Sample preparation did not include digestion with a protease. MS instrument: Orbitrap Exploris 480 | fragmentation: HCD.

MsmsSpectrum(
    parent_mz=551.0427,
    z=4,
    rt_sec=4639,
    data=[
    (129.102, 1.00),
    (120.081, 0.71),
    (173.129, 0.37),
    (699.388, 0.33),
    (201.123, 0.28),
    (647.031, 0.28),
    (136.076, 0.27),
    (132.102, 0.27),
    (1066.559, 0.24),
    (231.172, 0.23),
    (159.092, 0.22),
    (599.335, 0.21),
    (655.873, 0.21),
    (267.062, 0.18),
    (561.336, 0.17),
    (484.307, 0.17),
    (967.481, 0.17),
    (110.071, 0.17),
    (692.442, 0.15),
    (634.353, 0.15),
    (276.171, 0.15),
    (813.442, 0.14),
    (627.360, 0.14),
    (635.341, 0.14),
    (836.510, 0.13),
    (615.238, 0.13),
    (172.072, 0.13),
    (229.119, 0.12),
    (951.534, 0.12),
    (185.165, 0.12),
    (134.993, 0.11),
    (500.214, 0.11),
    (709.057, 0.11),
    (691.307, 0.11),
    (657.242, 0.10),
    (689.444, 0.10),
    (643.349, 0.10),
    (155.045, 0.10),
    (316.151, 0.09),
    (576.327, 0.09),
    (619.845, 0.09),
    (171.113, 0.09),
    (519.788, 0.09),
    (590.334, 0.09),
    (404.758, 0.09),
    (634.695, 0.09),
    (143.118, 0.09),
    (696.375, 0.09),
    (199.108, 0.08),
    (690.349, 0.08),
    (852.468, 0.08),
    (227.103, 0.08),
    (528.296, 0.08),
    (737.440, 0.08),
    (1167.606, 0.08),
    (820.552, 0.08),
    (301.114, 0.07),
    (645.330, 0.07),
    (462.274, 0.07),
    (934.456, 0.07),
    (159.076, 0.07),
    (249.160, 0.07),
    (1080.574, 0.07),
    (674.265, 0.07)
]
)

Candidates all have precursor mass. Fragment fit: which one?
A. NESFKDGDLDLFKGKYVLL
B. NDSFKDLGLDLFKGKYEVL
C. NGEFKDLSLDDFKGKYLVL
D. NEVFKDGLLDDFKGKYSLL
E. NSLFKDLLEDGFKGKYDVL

Option C. Totals of matched b and y ions: 5 for A, 3 for B, 13 for C, 3 for D and 5 for E.

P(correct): 99%
Identified fragments: 132.102 y1, 231.172 y2, 692.442 y6, 484.307 y8(2+), 599.335 y10(2+), 655.873 y11(2+), 699.388 y12(2+), 813.442 y14(2+), 634.353 y16(3+), 696.375 y18(3+), 172.072 b2, 301.114 b3, 691.307 b6, 590.334 y10-H2O(2+), 155.045 b2-NH3, 316.151 int. DLS, 462.274 int. GKYL, 120.081 imm F, 136.076 imm Y